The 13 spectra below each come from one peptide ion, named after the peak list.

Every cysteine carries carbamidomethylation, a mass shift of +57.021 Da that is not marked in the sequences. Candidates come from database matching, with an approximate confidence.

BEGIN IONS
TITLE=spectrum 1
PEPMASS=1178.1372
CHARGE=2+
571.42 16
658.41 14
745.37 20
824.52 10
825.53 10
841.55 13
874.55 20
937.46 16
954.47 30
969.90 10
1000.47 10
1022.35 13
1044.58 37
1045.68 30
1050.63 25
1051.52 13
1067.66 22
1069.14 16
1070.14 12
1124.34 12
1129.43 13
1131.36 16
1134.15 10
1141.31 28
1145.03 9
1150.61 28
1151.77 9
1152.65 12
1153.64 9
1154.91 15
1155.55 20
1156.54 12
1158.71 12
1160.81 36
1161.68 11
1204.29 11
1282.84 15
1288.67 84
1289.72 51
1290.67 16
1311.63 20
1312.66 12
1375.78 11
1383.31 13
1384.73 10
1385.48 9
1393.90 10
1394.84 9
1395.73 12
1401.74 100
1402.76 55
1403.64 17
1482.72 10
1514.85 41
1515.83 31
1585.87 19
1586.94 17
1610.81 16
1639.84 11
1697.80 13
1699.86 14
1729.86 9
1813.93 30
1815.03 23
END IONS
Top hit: ITDLVNNAIIDEGLESSPILTK
Probability: 99%
Explained peaks: y_13 1401.74 | y_12 1288.67 | y_13 iso1 1402.76 | y_12 iso1 1289.72 | y_14 1514.85 | y_10 1044.58 | y_14 iso1 1515.83 | b_9 954.47 | y_10 iso1 1045.68 | y_17 1813.93 | b_10-NH3 1050.63 | y_17 iso1 1815.03 | b_10 1067.66 | y_8 874.55 | b_12 1311.63 | y_7 745.37 | y_15 1585.87 | y_15 iso1 1586.94 | b_15 1610.81 | b_9-NH3 937.46 | y_5 571.42 | y_16 1699.86 | y_6 658.41 | b_8 or y_16-H2O++ 841.55 | b_10-NH3 iso1 1051.52 | b_16 1697.80 | b_12 iso1 1312.66 | y_13-NH3 1384.73

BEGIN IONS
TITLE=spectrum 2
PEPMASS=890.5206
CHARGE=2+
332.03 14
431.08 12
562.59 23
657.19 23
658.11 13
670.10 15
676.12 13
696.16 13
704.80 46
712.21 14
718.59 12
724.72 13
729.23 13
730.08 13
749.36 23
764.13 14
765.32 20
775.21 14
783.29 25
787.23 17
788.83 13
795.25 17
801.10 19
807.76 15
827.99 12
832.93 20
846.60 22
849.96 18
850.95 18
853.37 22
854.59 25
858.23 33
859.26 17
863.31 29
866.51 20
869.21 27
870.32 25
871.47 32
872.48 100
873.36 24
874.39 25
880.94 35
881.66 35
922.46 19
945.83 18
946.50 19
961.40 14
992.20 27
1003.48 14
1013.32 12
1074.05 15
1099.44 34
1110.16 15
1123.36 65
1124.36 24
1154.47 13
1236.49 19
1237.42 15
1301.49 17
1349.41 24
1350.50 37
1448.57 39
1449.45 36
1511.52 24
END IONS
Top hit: IRPIPVGTSSDLLVGQK
Probability: 90%
Explained peaks: b_11 1123.36 | b_14 1448.57 | b_14 iso1 1449.45 | precursor-H2O++ 881.66 | b_13 1349.41 | b_11 iso1 1124.36 | y_6 657.19 | b_12 1236.49 | y_9 946.50 | b_12 iso1 1237.42 | y_3 332.03 | b_6 676.12 | y_6 iso1 658.11 | y_4 431.08

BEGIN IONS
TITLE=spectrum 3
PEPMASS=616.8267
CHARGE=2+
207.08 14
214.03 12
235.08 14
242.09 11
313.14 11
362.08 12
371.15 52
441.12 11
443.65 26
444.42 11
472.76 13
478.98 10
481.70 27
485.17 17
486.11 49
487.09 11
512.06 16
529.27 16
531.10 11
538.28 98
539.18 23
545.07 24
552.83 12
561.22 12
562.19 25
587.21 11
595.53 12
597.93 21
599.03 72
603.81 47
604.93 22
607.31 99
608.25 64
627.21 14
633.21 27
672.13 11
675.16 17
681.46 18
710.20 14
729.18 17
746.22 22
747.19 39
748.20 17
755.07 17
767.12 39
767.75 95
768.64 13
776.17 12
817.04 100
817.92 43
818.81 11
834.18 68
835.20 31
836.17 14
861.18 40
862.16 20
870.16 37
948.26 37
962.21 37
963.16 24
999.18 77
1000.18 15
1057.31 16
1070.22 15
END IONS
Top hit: GVIQSNFDPVR isolated at M+1
Probability: 90%
Explained peaks: precursor-H2O++ 607.31 | y_9++ 538.28 | b_6 599.03 | y_7 834.18 | y_3 371.15 | y_4 486.11 | b_8 861.18 | y_6 747.19 | y_8 962.21 | y_7 iso1 835.20 | y_5 633.21 | y_8++ 481.70 | y_8 iso1 963.16 | b_7 746.22 | b_8 iso1 862.16 | b_5 485.17 | b_7-NH3 or y_6-H2O 729.18 | y_6 iso1 748.20 | b_10 1057.31 | y_4 iso1 487.09 | a_3 242.09

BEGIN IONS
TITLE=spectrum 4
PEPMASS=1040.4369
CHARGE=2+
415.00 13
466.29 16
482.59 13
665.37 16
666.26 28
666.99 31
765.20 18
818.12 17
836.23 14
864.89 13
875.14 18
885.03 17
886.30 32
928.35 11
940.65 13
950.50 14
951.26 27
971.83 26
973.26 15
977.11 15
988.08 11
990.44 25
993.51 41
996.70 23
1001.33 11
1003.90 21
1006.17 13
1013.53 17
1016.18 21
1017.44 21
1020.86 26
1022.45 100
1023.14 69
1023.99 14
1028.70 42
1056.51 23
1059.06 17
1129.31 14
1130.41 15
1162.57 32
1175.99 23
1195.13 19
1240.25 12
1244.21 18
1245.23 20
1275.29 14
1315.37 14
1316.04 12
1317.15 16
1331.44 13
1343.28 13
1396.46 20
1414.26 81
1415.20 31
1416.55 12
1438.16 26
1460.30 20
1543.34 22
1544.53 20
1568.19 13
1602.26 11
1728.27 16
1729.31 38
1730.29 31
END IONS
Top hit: GVEEVKDEGDADAVEGQGEM[Oxidation]
Probability: 99%
Explained peaks: y_10 1022.45 | b_14 1414.26 | b_8 886.30 | b_14 iso1 1415.20 | y_6 666.26 | y_9 951.26 | b_14-H2O 1396.46 | y_7 765.20 | b_13 1315.37 | b_11 1129.31 | y_8 836.23 | b_4 415.00 | b_17++ 864.89

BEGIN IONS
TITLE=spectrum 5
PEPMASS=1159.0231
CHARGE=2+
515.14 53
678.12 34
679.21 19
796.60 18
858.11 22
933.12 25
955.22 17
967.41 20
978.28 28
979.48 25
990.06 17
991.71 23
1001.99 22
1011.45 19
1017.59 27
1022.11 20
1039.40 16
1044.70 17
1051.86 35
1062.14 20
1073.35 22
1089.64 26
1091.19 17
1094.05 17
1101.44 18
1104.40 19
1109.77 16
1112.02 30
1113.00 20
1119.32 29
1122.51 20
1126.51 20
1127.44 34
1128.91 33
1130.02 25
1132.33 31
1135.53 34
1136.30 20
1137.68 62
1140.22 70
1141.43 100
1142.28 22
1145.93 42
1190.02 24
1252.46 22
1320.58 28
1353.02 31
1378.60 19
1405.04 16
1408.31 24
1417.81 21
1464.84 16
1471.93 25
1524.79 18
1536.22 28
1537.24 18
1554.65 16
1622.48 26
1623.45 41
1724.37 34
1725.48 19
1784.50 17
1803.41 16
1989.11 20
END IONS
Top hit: QVTTYTSEDQWNWYPSPSK
Probability: 90%
Explained peaks: y_5 515.14 | y_13 1623.45 | y_14 1724.37 | y_6 678.12 | y_12 1536.22 | y_8 978.28 | b_13-NH3 1622.48 | y_14 iso1 1725.48 | y_6 iso1 679.21 | y_12 iso1 1537.24 | b_14-H2O 1784.50

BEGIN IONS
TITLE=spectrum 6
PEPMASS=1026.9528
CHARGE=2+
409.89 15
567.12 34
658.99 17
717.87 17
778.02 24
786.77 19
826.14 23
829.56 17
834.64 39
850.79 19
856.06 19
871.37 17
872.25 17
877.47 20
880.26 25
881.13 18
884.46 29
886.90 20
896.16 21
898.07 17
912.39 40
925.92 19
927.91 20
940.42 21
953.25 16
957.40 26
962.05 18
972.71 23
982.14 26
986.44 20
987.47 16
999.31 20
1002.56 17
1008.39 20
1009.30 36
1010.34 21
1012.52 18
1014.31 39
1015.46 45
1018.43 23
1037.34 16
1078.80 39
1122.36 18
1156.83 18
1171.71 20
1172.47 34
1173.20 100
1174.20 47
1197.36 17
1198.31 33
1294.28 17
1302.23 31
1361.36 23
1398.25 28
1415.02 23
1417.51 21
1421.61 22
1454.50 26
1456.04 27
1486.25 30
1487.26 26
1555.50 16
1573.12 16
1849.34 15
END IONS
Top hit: SNDADEQEQGVEIASLYNA
Probability: 90%
Explained peaks: b_11 1173.20 | b_11 iso1 1174.20 | y_5 567.12 | b_12 1302.23 | b_14 1486.25 | b_13-NH3 1398.25 | b_14 iso1 1487.26 | y_8 880.26 | y_13 1421.61 | b_15-H2O 1555.50

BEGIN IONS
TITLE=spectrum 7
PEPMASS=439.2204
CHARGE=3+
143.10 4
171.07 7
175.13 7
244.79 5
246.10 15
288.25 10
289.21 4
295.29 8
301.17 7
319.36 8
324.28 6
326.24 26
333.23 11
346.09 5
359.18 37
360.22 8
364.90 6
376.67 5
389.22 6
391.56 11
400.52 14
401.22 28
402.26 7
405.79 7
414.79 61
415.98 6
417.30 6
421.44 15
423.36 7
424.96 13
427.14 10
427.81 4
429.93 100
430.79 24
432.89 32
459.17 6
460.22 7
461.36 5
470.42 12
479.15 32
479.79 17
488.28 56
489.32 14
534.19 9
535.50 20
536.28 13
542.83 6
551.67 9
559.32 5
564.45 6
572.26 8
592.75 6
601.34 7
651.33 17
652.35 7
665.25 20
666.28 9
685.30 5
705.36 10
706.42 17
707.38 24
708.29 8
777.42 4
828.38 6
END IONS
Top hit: LHAPDMYELAR
Probability: 99%
Explained peaks: b_7++ 414.79 | y_4 488.28 | y_3 359.18 | b_8++ 479.15 | b_4-H2O 401.22 | y_5++ 326.24 | b_6 665.25 | y_5 651.33 | y_2 246.10 | y_4 iso1 489.32 | y_6++ 391.56 | b_6++ 333.23 | b_6 iso1 666.28 | b_5 534.19 | y_3 iso1 360.22 | y_1 175.13 | y_5 iso1 652.35 | b_4-H2O iso1 402.26 | b_7 828.38

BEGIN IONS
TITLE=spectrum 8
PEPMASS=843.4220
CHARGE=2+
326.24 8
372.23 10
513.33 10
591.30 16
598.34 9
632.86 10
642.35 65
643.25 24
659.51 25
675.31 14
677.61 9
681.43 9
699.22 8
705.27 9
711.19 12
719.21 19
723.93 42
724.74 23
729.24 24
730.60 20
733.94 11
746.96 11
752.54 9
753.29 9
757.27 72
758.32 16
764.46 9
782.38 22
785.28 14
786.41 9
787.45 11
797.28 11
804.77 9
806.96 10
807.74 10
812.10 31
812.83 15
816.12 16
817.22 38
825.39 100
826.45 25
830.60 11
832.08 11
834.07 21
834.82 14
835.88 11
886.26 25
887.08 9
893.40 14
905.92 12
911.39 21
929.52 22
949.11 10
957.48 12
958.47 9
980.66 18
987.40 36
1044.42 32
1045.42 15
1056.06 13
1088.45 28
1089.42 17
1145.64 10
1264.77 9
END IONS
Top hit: LIEELTTEDPQNQR
Probability: 99%
Explained peaks: y_6 757.27 | y_5 642.35 | y_8 987.40 | b_9 1044.42 | y_9 1088.45 | y_7 886.26 | y_5 iso1 643.25 | b_7-H2O 782.38 | b_8 929.52 | b_8-H2O 911.39 | y_9 iso1 1089.42 | y_6 iso1 758.32 | b_9 iso1 1045.42 | y_7 iso1 887.08 | b_5 598.34 | b_6-H2O 681.43 | b_6 699.22

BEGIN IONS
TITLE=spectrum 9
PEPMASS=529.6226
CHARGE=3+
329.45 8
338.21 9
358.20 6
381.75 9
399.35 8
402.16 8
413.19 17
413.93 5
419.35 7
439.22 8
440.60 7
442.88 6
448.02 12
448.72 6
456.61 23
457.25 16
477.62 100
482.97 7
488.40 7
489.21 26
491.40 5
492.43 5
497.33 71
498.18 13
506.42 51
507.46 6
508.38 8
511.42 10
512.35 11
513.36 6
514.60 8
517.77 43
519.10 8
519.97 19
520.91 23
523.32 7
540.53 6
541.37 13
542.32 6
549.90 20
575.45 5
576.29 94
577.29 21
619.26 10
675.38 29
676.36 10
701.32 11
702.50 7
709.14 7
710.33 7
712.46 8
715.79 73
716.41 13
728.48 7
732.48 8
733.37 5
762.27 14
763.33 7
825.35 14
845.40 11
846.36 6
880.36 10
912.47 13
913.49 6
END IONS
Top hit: GLIHYQLSVSSSPAK
Probability: 99%
Explained peaks: y_6 576.29 | b_9-H2O++ 497.33 | b_9++ 506.42 | y_7 675.38 | y_5 489.21 | b_8++ 456.61 | y_6 iso1 577.29 | b_10++ 549.90 | b_7++ 413.19 | y_8 762.27 | b_7 825.35 | b_8 912.47 | y_7 iso1 676.36 | y_8++ 381.75 | y_7++ 338.21 | y_4 402.16 | y_8 iso1 763.33 | b_8 iso1 913.49

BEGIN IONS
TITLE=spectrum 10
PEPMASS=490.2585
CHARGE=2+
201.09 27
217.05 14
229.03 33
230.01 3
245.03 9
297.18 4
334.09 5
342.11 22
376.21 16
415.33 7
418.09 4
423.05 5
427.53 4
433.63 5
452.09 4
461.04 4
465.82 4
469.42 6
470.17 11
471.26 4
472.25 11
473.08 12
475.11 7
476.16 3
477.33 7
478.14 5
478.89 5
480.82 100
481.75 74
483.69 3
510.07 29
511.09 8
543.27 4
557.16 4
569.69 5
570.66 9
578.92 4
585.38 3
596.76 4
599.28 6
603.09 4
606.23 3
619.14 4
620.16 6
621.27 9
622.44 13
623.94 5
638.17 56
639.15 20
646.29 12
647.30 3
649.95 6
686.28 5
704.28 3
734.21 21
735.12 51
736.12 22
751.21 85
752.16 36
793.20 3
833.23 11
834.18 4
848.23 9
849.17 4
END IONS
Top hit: DLLQSFEK
Probability: 99%
Explained peaks: precursor-H2O++ 480.82 | y_6 751.21 | y_5 638.17 | y_6 iso1 752.16 | b_2 229.03 | y_4 510.07 | a_2 201.09 | b_3 342.11 | y_6-NH3 734.21 | y_5 iso1 639.15 | y_6++ 376.21 | b_4 470.17 | b_7 833.23 | y_4 iso1 511.09 | y_5-H2O 620.16 | y_3 423.05 | b_6-H2O 686.28 | b_5 557.16 | b_4-H2O 452.09 | b_7 iso1 834.18 | b_4 iso1 471.26 | b_6 704.28

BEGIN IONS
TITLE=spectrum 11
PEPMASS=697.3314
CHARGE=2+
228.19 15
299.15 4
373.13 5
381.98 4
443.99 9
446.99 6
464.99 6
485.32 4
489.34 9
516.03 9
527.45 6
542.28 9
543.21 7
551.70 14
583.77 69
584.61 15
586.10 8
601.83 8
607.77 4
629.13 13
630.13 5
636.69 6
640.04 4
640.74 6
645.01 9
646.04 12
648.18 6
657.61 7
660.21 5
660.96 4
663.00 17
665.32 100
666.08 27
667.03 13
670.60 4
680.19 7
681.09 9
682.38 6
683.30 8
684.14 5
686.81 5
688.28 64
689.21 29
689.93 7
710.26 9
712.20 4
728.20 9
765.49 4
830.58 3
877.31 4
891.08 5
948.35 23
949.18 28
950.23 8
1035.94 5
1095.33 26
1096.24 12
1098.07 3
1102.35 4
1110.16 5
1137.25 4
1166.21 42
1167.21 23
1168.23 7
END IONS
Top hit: NIAM[Oxidation]GYVSSGNHK
Probability: 99%
Explained peaks: y_11++ 583.77 | precursor-H2O++ 688.28 | y_11 1166.21 | y_10 1095.33 | y_11 iso1 1167.21 | y_9 948.35 | b_2 228.19 | y_6 629.13 | y_10 iso1 1096.24 | y_7-H2O 710.26 | y_5 542.28 | y_7 728.20 | b_6-H2O 648.18 | y_6 iso1 630.13 | b_11 1110.16 | b_3 299.15

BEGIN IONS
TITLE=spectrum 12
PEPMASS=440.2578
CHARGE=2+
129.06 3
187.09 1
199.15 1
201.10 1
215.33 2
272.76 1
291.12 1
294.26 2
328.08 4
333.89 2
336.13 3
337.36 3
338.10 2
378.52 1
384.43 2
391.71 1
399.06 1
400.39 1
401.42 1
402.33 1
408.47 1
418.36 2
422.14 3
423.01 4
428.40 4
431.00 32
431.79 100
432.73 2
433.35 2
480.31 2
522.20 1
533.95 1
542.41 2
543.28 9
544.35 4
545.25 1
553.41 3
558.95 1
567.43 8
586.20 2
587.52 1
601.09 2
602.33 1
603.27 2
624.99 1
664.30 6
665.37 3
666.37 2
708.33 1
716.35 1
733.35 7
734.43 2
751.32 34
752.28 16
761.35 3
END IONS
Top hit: KSALWFK
Probability: 95%
Explained peaks: y_6 751.32 | precursor-H2O++ 431.00 | y_6 iso1 752.28 | y_5 664.30 | y_5 iso1 665.37 | y_1-H2O 129.06 | y_3 480.31

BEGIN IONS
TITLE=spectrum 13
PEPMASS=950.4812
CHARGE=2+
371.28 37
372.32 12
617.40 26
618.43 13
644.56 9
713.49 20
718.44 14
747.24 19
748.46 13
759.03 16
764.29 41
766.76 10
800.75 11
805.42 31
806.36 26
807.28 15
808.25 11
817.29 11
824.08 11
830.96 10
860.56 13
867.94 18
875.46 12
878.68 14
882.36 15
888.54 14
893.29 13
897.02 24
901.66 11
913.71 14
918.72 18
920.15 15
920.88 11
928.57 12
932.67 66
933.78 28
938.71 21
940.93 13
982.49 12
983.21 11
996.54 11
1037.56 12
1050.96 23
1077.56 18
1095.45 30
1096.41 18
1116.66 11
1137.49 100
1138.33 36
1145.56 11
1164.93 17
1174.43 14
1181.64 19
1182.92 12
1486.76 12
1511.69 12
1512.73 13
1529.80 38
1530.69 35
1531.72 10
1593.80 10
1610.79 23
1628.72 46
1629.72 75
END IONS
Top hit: DWLSSYETLSTFVVPR
Probability: 90%
Explained peaks: b_14 1628.72 | b_13 1529.80 | y_3 371.28 | b_13 iso1 1530.69 | y_7 805.42 | b_9 1095.45 | y_5 617.40 | b_14-H2O 1610.79 | b_9-H2O 1077.56 | b_9 iso1 1096.41 | y_8 918.72 | y_6 718.44 | y_15++ 893.29 | y_5 iso1 618.43 | b_13-H2O 1511.69 | b_8 982.49 | y_3 iso1 372.32

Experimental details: Derived from Ceratopteris richardii. Enzyme: trypsin. The experiment used Orbitrap Fusion as its mass spectrometer. Low-resolution MS/MS; allow 0.5 m/z on fragment masses.